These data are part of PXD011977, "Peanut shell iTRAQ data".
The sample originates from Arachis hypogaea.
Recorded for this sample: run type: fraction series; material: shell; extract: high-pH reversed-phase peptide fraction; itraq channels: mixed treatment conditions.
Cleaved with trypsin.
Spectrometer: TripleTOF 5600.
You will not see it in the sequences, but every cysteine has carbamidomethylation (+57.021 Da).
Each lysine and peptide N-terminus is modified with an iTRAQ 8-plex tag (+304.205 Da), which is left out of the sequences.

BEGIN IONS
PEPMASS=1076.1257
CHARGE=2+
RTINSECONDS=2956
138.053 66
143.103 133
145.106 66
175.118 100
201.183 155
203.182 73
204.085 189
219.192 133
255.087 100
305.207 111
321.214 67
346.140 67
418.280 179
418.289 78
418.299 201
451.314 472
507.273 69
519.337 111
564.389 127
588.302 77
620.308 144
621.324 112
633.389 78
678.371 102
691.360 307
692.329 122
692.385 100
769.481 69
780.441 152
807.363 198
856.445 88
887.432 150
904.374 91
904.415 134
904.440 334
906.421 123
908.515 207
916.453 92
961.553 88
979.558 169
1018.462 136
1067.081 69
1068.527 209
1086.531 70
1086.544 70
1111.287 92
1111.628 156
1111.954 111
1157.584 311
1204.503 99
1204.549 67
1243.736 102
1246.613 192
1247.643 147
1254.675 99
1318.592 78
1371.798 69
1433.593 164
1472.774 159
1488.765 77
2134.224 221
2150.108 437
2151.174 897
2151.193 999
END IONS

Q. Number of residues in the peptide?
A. Residues: 13.

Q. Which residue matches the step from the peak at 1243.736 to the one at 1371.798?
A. Spacing 128.062 -> glutamine (Q), residue mass 128.059.

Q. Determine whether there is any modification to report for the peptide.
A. The answer is no.

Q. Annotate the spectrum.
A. y1 +K 451.314, y8 1243.736, y9 +Q 1371.798, b1 +L 418.299, b2 +T 519.337, b3 +N 633.389, b4 +F 780.441, b5 +Q 908.515, b6 +A 979.558, b8 +QF 1254.675, b10 +SF 1488.765, b6-H2O 961.553

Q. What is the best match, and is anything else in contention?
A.
#1 LTNFQAQFSFVIK (confidence 99%)

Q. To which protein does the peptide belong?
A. Legume lectin domain-containing protein (Ahy_A09g041438, A0A445BCR7), residues 95 to 107; the same sequence is also encoded elsewhere (other genes: 2).

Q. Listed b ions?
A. b1, b2, b3, b4, b5, b6, b8 and b10.

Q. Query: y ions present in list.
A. y1, y8 and y9.

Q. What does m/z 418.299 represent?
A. The peak at m/z 418.299 comes from b1, that is, the first residue (L), charge 1+.